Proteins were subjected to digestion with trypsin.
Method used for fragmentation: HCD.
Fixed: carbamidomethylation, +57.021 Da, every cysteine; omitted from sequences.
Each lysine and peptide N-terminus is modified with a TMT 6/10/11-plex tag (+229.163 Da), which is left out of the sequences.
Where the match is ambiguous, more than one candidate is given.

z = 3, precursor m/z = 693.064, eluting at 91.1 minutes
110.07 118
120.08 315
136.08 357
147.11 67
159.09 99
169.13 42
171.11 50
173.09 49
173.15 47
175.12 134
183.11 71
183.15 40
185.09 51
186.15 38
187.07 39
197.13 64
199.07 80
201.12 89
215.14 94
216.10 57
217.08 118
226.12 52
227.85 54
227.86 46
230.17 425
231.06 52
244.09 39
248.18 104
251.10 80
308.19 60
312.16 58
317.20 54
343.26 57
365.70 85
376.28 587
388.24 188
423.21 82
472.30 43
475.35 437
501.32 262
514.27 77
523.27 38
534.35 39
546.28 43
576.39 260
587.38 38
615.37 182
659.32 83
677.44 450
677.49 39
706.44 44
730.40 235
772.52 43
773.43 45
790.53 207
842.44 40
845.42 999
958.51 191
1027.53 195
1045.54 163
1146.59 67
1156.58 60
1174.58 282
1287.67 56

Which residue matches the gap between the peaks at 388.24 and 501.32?
The distance between the peaks is 113.08, which fits the residue mass of leucine or isoleucine (L/I), 113.08.

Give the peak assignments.
183.11 -> internal-LS-H2O, 197.13 -> internal-LT-H2O, 199.07 -> internal-SE-H2O, 201.12 -> internal-LS, 215.14 -> internal-LT, 217.08 -> internal-SE, 230.17 -> intact tag, 231.06 -> internal-DD, 317.20 -> b1, 376.28 -> y1, 388.24 -> b2, 475.35 -> y2, 501.32 -> b3, 576.39 -> y3, 587.38 -> a4, 615.37 -> b4, 677.44 -> y4, 730.40 -> b5, 772.52 -> y5-H2O, 790.53 -> y5, 845.42 -> b6, 958.51 -> b7, 1027.53 -> b8-H2O, 1045.54 -> b8, 1146.59 -> a9, 1156.58 -> b9-H2O, 1174.58 -> b9, 1287.67 -> b10

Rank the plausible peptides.
SALNDDLSELLTTVK - 99%

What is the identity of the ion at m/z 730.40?
The m/z 730.40 peak is b5, meaning the first 5 residues (SALND), charge 1+.

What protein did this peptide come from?
Dikar, isoform F (dikar, M9PEI6), residues 1306 to 1320.

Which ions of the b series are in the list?
b1, b2, b3, b4, b5, b6, b7, b8, b9 and b10.

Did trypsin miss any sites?
No.